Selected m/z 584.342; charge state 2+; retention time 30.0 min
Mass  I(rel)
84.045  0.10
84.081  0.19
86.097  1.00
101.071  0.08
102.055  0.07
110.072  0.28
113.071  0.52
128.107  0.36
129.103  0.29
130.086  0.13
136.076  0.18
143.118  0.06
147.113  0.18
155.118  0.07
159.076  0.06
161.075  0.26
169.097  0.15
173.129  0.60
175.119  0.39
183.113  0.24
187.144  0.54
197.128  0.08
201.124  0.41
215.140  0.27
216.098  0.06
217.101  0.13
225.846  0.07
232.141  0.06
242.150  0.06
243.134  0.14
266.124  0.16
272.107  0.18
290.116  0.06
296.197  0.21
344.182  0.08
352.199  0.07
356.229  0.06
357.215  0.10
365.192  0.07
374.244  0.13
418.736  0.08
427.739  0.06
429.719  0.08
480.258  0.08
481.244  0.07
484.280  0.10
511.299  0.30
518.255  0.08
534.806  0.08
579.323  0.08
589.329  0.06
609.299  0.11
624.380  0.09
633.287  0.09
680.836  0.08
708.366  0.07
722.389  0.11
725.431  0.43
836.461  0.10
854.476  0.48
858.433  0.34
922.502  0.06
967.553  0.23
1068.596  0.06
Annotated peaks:
  86.097 imm. L/I
  173.129 a2+
  187.144 int. TI-CO
  854.476 y7+
  725.431 y6+
  201.124 b2+
  511.299 y4+
  129.103 y1-H2O+
  110.072 imm. H
  215.140 int. TI
  183.113 b2-H2O+
  967.553 y8+
  296.197 b3-H2O+
  84.081 imm. K-NH3
  147.113 y1+
  266.124 int. HQ
  243.134 int. IE
  130.086 y1-NH3+
  374.244 y3+
  484.280 y8++
  357.215 y3-NH3+
  836.461 y7-H2O+
  84.045 imm. E-H2O
  624.380 y5+
  534.806 y9++
  418.736 y7-H2O++
  480.258 int. TLHQ
  101.071 imm. Q
  197.128 int. TI-H2O
  344.182 int. TIE
  102.055 imm. E
  352.199 int. TLH
  365.192 int. HQV
  1068.596 y9+
  356.229 y3-H2O+
  427.739 y7++
  922.502 b8+
Potential peptides: {"VTIETLHQVK": 0.99}
PTMs: none; Formula: C52H90N14O16; Share of listed intensity explained: 67%; Backbone bonds with an ion: 9 of 9; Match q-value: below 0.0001; Measured neutral mass: 1166.669 Da; Residues the ladder does not order: none

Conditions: Species: Streptomyces peucetius subsp. caesius. The peptides result from digestion with trypsin. The instrument was Q Exactive HF, and the fragmentation method was HCD.